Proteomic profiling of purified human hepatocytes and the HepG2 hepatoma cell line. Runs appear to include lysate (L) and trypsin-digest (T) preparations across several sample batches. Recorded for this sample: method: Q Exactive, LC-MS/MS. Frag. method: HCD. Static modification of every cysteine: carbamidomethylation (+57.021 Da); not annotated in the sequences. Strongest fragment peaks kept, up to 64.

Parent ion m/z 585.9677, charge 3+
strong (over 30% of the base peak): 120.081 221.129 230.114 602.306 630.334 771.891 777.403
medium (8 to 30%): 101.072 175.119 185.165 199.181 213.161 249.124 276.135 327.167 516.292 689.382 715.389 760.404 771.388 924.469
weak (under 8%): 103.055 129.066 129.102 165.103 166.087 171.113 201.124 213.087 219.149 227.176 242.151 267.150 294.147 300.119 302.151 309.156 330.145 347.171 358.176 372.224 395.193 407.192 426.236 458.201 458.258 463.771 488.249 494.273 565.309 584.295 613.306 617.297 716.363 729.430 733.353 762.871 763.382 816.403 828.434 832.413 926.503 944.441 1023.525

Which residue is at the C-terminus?
That is arginine (R).

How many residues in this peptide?
Length: 16 residues.

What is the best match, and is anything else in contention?
TFASPTQVFFNGANVR (almost certain, 99%)

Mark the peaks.
imm(Q)	101.072
imm(F)	120.081
internal-GA	129.066
y1	175.119
a2	221.129
internal-TQ	230.114
b2	249.124
b3-H2O	302.151
internal-PTQ-H2O	309.156
internal-PTQ	327.167
b4	407.192
internal-PTQV	426.236
y5	516.292
y6-NH3	613.306
y6	630.334
b7	733.353
y7	777.403
b8	832.413
y8	924.469